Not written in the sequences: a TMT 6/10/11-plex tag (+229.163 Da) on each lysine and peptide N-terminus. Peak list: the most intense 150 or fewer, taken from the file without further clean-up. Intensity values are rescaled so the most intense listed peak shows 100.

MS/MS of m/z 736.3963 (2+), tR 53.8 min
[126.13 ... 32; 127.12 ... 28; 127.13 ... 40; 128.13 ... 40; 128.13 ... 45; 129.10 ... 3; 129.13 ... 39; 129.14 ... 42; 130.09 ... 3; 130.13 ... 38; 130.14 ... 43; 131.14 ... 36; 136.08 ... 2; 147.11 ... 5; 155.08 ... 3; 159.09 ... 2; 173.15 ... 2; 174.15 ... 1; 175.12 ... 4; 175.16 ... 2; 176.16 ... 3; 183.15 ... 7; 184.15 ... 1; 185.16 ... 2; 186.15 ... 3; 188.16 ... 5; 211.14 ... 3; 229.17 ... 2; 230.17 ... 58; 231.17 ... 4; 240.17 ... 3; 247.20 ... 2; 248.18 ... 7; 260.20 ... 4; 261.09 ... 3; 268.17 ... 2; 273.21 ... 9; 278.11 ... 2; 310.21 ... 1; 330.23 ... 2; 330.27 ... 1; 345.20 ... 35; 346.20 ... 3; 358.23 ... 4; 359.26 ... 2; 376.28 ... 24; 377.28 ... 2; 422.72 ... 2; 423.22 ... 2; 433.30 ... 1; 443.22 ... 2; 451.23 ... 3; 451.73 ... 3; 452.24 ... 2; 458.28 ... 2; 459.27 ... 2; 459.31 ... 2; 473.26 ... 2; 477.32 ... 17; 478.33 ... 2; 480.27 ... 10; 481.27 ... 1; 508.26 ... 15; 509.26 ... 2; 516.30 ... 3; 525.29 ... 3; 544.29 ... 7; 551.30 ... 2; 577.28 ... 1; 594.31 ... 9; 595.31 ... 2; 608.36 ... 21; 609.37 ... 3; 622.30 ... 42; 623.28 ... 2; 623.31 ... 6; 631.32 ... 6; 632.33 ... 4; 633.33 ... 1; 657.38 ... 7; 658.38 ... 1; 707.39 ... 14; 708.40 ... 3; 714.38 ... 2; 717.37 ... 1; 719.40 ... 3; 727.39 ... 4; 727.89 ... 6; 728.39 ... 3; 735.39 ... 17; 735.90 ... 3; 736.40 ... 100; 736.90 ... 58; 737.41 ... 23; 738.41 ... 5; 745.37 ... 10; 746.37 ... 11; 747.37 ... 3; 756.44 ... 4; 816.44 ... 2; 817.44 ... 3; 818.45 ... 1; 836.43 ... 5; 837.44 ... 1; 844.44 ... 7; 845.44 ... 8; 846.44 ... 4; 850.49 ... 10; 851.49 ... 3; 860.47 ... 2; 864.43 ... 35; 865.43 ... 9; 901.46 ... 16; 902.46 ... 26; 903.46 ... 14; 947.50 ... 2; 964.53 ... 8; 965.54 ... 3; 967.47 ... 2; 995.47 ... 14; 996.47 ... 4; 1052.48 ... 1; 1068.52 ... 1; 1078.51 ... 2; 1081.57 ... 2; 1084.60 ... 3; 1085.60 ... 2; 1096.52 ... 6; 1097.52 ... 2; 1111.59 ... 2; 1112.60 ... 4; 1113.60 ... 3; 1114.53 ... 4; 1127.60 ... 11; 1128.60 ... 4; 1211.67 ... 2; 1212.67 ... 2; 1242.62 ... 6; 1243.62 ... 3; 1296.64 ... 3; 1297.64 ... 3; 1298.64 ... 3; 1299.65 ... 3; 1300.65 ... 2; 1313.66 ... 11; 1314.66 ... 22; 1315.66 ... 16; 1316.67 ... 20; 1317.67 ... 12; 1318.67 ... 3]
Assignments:
376.28,y1
477.32,y2
608.36,y3
850.49,y5
964.53,y6
1127.60,y7
345.20,b1
508.26,b2
622.30,b3
864.43,b5
995.47,b6
1096.52,b7
459.31,y2-H2O
719.40,y4-H2O
947.50,y6-NH3
717.37,b4-H2O
1078.51,b7-H2O
480.27,a2
594.31,a3
836.43,a5
967.47,a6
1068.52,a7
727.39,p-H2O++
727.89,p-NH3++
736.40,p++
261.09,EM internal
278.11,YN internal
136.08,imm Y
230.17,whole tag
126.13,reporter ion
127.12,reporter ion
127.13,reporter ion
128.13,reporter ion
128.13,reporter ion
129.13,reporter ion
129.14,reporter ion
130.13,reporter ion
130.14,reporter ion
131.14,reporter ion
231.17,whole tag iso1
346.20,b1 iso1
377.28,y1 iso1
478.33,y2 iso1
481.27,a2 iso1
509.26,b2 iso1
595.31,a3 iso1
609.37,y3 iso1
623.31,b3 iso1
728.39,p-NH3++ iso1
736.90,p++ iso1
737.41,p++ iso2
837.44,a5 iso1
851.49,y5 iso1
865.43,b5 iso1
965.54,y6 iso1
996.47,b6 iso1
1097.52,b7 iso1
1128.60,y7 iso1
Best candidate: DYNIEMTK - 99%
PTMs: only the fixed ones; Formula: C59[13C]8H108N12[15N]2O20S; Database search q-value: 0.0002; Species: Drosophila melanogaster; Order taken from the database: I4-E5

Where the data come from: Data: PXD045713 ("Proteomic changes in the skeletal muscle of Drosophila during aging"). The biological source of the sample is Drosophila melanogaster. Experimental condition: run type: fraction series; strain: w1118; material: thorax (skeletal muscle), male; mixed conditions: age 1 week and 8 weeks; fraction: 12. Proteins were proteolysed with trypsin. Recorded with HCD fragmentation (instrument: Orbitrap Fusion).